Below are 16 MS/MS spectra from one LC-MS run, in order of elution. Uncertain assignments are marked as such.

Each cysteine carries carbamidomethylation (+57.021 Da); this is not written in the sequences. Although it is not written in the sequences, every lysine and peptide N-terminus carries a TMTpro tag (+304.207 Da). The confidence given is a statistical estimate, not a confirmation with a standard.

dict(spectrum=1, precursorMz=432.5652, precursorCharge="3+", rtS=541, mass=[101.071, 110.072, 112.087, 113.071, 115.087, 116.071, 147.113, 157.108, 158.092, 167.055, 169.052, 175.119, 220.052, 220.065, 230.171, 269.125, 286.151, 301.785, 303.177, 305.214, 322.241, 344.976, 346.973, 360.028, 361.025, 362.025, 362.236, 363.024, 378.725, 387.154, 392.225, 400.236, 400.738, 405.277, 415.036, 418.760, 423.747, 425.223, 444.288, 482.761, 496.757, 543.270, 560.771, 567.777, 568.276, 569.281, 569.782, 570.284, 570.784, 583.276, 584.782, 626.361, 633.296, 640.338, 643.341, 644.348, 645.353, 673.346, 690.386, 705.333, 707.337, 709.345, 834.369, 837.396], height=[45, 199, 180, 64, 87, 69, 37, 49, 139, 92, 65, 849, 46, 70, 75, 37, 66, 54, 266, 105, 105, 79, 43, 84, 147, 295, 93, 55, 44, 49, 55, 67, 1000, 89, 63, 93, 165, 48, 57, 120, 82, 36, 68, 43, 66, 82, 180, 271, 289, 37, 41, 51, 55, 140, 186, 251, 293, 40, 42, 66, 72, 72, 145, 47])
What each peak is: none made
Assignment: unidentified

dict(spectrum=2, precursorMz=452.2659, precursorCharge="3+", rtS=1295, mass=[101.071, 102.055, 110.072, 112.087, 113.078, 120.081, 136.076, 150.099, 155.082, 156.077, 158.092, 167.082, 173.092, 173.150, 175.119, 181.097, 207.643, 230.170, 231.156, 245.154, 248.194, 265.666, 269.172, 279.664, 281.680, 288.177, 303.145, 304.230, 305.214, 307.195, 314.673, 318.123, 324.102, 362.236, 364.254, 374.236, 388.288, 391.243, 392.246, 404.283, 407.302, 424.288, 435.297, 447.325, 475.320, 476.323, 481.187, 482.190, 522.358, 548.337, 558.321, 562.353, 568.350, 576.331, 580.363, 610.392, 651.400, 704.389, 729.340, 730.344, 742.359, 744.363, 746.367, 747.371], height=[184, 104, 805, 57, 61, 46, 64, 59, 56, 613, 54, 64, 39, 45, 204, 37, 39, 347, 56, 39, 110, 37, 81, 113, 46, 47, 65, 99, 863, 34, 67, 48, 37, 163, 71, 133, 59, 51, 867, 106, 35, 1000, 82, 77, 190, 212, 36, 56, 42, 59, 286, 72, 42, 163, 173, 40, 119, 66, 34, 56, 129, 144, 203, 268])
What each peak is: y2 +EK 580.363; y3 +A 651.400; b1 +S 392.246; b3 +PS 576.331; b4 +Q 704.389; y2-H2O 562.353; y2-H2O^2 281.680; b3-H2O 558.321; a1 364.254; a3 548.337; imm. Q 101.071; imm. E 102.055; whole tag 305.214
Assignment: SPSQAEK (tentative)

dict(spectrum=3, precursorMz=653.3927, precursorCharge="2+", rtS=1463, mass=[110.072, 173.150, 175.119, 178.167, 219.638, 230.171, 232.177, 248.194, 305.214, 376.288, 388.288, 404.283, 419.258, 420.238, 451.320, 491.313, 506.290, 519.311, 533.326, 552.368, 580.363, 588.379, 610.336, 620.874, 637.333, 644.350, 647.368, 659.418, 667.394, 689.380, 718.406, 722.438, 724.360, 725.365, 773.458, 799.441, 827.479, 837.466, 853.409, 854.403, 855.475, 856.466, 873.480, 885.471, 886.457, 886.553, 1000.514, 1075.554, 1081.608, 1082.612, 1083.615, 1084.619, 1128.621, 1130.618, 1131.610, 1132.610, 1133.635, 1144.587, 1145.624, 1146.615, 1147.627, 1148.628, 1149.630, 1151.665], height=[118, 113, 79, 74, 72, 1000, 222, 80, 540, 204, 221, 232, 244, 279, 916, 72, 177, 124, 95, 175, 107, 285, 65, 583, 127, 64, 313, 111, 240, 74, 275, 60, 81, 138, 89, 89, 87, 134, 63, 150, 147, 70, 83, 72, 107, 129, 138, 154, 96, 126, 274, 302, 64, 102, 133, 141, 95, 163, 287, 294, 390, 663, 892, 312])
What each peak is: none made
Assignment: unidentified

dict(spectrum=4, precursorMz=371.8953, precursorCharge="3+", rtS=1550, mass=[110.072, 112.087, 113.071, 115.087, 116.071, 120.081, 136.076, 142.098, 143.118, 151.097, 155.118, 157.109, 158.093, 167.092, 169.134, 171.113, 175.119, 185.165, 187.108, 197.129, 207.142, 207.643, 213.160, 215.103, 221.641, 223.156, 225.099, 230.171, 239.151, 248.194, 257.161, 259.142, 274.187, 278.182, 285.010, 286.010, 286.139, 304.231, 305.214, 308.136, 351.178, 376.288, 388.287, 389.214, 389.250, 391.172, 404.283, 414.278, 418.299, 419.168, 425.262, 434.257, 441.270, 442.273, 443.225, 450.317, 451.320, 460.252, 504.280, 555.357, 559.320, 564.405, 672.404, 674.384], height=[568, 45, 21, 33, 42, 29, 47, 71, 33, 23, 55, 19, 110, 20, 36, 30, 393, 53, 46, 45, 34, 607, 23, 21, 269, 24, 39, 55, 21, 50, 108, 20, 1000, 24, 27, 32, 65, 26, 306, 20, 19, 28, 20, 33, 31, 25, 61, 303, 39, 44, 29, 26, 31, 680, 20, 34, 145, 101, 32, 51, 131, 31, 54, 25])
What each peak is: y1 +R 175.119; y2 +V 274.187; y3 +D 389.214; y4 +A 460.252; y5 +V 559.320; y6 +L 672.404; b1 +H 442.273; b1^2 221.641; b2 +L 555.357; b2^2 278.182; y1-H2O 157.109; y1-NH3 158.093; y2-NH3 257.161; y4-NH3 443.225; a1 414.278; internal VA-CO 143.118; internal VA 171.113; internal LV-CO 185.165; internal DV-CO 187.108; internal LV 213.160; internal DV 215.103; internal VAD 286.139; imm. H 110.072; imm. R-NH3 112.087; whole tag 305.214
Assignment: HLVADVR (fairly confident)
Bond coverage: 6 of 6
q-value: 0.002

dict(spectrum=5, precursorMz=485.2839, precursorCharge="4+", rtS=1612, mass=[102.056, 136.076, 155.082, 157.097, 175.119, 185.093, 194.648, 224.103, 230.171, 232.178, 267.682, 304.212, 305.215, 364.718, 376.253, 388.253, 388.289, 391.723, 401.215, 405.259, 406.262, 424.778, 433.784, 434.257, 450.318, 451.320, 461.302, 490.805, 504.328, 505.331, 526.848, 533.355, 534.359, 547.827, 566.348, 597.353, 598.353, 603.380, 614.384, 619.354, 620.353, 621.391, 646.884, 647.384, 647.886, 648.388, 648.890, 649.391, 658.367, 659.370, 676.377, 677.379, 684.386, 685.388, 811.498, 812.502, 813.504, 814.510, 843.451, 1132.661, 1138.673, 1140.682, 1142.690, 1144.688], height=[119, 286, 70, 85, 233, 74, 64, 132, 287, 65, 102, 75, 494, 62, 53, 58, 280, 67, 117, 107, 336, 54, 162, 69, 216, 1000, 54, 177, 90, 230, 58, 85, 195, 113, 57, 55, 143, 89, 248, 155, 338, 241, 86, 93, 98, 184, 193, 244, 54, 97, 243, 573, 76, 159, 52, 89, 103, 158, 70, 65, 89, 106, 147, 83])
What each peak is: y1 +K 451.320; y2 +Y 614.384; b1 +E 434.257; b2^2 +K 433.784; b3^2 +N 490.805; b4^2 +N 547.827; b5^2 +T 598.353; y2-NH3 597.353; b2-H2O^2 424.778; a1 406.262; imm. E 102.056; imm. Y 136.076; whole tag 305.215
Assignment: EKNNTEYK (confident)
Bond coverage: 7 of 7
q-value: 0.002

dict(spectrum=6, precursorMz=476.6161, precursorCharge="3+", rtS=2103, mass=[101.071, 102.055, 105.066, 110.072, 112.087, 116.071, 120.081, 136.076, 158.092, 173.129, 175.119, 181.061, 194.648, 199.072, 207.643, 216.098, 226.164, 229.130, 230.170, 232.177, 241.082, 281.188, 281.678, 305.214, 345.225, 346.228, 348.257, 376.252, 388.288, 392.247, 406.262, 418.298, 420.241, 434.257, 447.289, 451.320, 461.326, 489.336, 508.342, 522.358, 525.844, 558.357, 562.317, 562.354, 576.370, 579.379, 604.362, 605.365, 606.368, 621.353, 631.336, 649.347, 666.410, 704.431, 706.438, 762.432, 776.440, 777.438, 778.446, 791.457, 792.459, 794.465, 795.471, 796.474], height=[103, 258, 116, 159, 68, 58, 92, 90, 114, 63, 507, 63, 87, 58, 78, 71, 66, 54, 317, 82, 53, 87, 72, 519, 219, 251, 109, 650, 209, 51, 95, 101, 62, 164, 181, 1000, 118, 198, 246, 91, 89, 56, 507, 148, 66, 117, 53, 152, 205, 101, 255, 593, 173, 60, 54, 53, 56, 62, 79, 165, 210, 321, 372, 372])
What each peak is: y1 +K 451.320; y1^2 226.164; y2 +Q 579.379; y3 +S 666.410; b1 +A 376.252; b2 +A 447.289; b3 +D 562.317; b4 +S 649.347; b5 +L 762.432; y2-NH3 562.354; y2-NH3^2 281.678; b4-H2O 631.336; a1 348.257; a4 621.353; imm. Q 101.071; whole tag 305.214
Assignment: AADSLSQK (fairly confident)
Bond coverage: 7 of 7
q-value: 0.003

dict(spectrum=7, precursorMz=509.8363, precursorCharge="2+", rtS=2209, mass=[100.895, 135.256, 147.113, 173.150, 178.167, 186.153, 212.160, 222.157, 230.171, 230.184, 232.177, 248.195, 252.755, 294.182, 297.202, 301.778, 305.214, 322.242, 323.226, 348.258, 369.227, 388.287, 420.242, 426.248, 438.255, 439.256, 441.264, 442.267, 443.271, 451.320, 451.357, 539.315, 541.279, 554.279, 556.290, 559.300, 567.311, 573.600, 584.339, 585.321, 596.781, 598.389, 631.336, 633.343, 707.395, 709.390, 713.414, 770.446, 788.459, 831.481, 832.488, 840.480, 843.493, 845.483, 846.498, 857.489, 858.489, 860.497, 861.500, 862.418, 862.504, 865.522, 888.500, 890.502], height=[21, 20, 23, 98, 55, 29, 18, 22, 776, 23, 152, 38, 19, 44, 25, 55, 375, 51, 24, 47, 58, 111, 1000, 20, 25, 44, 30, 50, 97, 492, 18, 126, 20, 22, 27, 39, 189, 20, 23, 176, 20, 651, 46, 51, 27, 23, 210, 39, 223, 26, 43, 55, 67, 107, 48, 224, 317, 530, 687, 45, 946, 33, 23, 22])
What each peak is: none made
Assignment: none found

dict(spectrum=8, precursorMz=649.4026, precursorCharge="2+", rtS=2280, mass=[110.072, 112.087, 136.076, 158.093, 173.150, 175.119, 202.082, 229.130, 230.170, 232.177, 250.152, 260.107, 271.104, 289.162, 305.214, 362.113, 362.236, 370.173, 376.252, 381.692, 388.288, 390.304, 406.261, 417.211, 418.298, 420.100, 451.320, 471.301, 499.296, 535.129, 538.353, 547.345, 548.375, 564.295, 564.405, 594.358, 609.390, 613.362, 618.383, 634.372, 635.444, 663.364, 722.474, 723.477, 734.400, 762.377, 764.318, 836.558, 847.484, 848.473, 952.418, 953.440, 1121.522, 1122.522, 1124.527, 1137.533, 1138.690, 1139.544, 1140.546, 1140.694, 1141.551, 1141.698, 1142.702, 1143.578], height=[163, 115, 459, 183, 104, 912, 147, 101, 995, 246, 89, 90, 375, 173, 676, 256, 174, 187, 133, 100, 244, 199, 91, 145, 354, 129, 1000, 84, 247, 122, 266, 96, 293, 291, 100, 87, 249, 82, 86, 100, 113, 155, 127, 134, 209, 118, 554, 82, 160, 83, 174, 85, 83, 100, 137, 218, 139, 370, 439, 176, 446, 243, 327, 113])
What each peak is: y1 +K 451.320; y2 +L 564.405; y3 +A 635.444; y4 +S 722.474; b1 +G 362.236; b4 +DVS 663.364; b5 +A 734.400; b6 +L 847.484; whole tag 305.214
Assignment: GDVSALK (doubtful); GSDVAIK (doubtful)
Another sequence also explains some of the peaks.

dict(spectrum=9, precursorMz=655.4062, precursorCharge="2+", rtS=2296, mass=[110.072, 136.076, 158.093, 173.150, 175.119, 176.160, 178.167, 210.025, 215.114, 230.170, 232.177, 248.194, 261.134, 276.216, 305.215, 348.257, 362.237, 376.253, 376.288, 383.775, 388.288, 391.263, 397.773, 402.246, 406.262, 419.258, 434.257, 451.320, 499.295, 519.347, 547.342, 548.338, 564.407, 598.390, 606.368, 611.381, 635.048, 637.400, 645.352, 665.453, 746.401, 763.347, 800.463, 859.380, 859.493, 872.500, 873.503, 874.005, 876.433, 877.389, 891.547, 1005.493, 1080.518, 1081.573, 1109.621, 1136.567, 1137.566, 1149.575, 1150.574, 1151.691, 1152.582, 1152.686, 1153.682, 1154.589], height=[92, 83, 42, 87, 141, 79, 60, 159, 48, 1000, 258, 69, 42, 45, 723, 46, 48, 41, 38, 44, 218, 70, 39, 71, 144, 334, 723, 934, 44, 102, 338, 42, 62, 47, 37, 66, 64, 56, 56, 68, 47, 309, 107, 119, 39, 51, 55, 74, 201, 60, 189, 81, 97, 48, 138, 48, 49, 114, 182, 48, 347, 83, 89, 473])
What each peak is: none made
Assignment: unassigned

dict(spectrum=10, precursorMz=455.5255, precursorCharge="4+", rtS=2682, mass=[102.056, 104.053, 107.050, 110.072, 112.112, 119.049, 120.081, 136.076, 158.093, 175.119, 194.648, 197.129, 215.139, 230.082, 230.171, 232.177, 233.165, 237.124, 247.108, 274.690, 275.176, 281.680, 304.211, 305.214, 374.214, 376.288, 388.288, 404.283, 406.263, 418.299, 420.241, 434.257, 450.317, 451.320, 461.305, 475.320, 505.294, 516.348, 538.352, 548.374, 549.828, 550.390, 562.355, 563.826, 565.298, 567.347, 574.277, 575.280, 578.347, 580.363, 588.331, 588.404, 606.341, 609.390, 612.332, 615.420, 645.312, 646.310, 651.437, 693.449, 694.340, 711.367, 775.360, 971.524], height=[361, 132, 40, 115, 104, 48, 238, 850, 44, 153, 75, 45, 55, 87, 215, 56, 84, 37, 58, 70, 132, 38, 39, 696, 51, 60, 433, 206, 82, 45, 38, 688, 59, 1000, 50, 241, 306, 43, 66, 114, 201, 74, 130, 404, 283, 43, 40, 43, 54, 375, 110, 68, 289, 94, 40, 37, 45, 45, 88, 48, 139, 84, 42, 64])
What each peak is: y1 +K 451.320; y2 +E 580.363; y3 +I 693.449; b1 +E 434.257; b2 +M 565.298; b3 +E 694.340; b4^2 +K 563.826; y2-H2O 562.355; y2-H2O^2 281.680; a1 406.263; imm. E 102.056; imm. M 104.053; whole tag 305.214
Assignment: EMEKIEK (fairly confident)
Bond coverage: 6 of 6
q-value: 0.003

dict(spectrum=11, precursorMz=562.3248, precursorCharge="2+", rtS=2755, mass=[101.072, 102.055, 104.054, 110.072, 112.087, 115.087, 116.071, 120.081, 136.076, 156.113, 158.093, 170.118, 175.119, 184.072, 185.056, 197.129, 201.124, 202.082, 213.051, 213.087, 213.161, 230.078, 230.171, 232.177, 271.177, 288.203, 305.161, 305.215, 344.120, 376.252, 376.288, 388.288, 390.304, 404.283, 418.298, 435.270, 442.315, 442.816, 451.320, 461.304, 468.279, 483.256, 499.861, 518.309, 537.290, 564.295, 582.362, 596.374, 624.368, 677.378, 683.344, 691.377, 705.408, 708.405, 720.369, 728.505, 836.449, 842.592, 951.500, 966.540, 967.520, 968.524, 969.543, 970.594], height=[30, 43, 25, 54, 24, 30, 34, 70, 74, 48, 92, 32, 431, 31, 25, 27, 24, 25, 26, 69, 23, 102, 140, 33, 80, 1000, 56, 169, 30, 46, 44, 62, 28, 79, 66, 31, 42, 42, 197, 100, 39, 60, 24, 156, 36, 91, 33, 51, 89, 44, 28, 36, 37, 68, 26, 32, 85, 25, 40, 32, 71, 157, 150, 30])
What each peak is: none made
Assignment: unknown

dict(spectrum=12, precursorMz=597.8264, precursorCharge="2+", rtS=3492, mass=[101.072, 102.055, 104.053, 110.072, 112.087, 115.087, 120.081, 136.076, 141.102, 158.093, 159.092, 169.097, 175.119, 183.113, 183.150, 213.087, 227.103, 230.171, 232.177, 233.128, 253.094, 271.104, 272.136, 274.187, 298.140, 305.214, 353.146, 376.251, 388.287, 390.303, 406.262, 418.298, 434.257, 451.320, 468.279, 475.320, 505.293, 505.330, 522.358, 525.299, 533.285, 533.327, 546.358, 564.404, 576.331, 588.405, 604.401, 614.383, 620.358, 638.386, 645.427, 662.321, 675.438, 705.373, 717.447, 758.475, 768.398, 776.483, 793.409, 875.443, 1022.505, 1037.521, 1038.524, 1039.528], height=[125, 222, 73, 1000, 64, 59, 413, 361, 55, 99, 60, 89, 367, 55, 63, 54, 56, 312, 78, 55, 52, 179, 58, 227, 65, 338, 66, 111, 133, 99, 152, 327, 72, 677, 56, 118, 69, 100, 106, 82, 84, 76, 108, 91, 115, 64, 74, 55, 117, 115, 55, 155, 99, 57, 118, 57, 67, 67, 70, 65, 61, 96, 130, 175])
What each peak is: y1 +R 175.119; y4 +MLN 533.285; y5 +E 662.321; b1 +L 418.298; b2 +D 533.327; b4 +EM 793.409; y1-NH3 158.093; y2-NH3 272.136; a1 390.303; a2 505.330; imm. E 102.055; imm. M 104.053; imm. R-NH3 112.087; whole tag 305.214
Assignment: LDEMLNR (leaning)

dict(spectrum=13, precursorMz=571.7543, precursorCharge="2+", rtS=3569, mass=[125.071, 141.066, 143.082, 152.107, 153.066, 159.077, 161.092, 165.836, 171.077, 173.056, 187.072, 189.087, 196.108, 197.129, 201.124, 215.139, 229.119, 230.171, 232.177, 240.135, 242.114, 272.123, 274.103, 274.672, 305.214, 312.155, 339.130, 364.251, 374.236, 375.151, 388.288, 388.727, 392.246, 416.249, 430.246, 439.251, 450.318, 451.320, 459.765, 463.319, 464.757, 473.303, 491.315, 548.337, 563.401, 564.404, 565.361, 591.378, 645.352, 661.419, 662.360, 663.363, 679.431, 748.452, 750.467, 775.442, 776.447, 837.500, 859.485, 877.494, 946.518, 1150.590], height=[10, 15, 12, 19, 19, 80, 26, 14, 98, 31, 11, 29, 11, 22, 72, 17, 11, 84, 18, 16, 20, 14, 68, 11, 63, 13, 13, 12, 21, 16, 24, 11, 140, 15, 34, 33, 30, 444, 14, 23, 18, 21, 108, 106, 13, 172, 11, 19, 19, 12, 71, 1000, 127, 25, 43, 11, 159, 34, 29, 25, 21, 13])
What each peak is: none made
Assignment: no reliable match
A peptide near this m/z would explain some peaks: SVGDLTSADLK (3+, m/z 572.00): y1 451.320; b2 491.315; b3 548.337; y2 564.404; b4 663.363; y3 679.431; y4 750.467; b5 776.447; y5 837.500; b6 877.494; b9 1150.590

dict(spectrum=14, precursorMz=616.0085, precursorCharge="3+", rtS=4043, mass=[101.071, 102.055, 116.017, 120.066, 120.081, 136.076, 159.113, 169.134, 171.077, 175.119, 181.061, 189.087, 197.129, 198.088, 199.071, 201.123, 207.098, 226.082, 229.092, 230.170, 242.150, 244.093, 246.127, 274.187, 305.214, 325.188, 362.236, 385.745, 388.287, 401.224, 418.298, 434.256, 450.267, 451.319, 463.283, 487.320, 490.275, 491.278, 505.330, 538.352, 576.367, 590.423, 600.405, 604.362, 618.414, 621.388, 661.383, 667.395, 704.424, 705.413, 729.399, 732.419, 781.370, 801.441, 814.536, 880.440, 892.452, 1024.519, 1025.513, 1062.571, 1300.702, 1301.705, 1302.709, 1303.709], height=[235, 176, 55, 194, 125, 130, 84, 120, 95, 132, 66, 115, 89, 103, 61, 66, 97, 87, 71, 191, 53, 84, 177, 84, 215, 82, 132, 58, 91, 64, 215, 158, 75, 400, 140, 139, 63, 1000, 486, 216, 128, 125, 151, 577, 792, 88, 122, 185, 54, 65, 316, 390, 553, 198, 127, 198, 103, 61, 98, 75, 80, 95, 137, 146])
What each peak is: y1 +K 451.319; y2 +S 538.352; y3 +E 667.395; b1 +E 434.256; b4 +MTD 781.370; b5 +V 880.440; imm. E 102.055; whole tag 305.214
Assignment: EMTDVLSVESK (fairly confident)
Bond coverage: 6 of 10
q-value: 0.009

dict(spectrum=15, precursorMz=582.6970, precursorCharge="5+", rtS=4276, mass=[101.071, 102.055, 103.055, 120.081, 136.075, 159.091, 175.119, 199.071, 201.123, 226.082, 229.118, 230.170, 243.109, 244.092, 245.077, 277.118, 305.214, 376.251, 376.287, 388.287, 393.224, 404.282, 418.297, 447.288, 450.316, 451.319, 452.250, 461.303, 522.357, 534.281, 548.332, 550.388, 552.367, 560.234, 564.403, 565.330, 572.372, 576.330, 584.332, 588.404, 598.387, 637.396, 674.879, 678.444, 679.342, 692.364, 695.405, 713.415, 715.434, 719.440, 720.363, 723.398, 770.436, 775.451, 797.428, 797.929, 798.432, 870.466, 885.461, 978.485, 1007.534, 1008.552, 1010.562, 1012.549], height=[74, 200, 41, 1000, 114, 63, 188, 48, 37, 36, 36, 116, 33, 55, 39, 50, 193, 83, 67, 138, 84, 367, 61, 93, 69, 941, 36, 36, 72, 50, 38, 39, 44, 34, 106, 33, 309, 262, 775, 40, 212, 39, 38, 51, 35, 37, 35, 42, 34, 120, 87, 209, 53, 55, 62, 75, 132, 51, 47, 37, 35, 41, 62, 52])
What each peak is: y1 +K 451.319; y2 +L 564.403; y3 +N 678.444; b1 +A 376.251; b2 +A 447.288; b3 +E 576.330; b4 +F 723.398; b5 +F 870.466; a3 548.332; a4 695.405; imm. Q 101.071; imm. E 102.055; imm. F 120.081; whole tag 305.214
Assignment: AAEFFQNEEVTTSANQCNLK (fairly confident)
Bond coverage: 8 of 19
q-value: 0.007

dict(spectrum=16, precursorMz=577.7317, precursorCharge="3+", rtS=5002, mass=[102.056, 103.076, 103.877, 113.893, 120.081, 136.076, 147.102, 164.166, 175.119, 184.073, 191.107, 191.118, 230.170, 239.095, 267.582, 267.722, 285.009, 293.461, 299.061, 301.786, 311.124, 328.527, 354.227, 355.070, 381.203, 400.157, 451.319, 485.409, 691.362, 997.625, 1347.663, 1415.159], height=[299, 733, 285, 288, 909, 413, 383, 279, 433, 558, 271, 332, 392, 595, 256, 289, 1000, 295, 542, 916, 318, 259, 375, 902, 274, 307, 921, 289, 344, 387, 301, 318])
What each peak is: none made
Assignment: unknown

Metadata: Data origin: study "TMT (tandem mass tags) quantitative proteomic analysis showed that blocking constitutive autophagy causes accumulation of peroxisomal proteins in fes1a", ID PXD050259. The sample was sourced from Arabidopsis thaliana. Sample conditions: material: seedlings; medium: MS solid medium. The proteins had been digested by trypsin. Fragmentation by HCD; spectra measured on Q Exactive HF.